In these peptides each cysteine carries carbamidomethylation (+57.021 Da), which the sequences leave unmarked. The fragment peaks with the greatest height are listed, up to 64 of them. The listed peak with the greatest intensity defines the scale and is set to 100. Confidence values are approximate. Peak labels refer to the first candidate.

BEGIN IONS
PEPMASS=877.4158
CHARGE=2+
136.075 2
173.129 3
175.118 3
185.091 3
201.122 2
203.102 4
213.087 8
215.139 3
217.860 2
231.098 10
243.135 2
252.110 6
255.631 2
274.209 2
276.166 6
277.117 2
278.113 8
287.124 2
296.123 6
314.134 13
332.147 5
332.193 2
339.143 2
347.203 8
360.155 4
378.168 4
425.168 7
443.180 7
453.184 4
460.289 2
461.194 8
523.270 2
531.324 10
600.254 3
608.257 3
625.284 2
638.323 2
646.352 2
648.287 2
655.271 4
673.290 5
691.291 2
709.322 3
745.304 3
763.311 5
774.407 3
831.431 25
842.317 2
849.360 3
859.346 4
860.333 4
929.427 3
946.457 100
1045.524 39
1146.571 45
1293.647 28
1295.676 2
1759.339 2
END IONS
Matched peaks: y9 946.457 | y11 1146.571 | y10 1045.524 | y12 1293.647 | y8 831.431 | b3-H2O 314.134 | b2 231.098 | y5 531.324 | y3 347.203 | b4 461.194 | b2-H2O 213.087 | b4-H2O 443.180 | y2 276.166 | b3 332.147 | a2 203.102 | internal TEF 378.168 | internal TEF-H2O 360.155 | internal TV-CO 173.129 | y9-NH3 929.427 | y1 175.118 | b5 608.257 | y7 774.407 | b6-H2O 691.291 | y10++ 523.270 | y6 646.352 | y12-H2O++ 638.323 | y4 460.289 | internal TV 201.122 | internal EF 277.117
Top hit: ETTEFTVN(deam)GQDALATR
Match confidence: confident, 99%
Other candidates: none close
Modified residues: deamidation on N8; Elemental formula: C73H116N20O30; Measured neutral mass: 1752.817 Da; Order not fixed by the main ion series: E1-T2

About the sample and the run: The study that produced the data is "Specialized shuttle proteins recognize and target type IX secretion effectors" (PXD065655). The sample under study is from Flavobacterium johnsoniae. Sample details: strain: CJ1827 (streptomycin-resistant derivative of ATCC 17061); material: cell lysate; medium: Casitone Yeast Extract (CYE); extract: anti-GFP co-immunoprecipitation after DSSO cross-linking. Proteolysis: trypsin. Instrument for these spectra: Q Exactive Plus. Charge deconvolution was applied to those fragments whose charge was readable.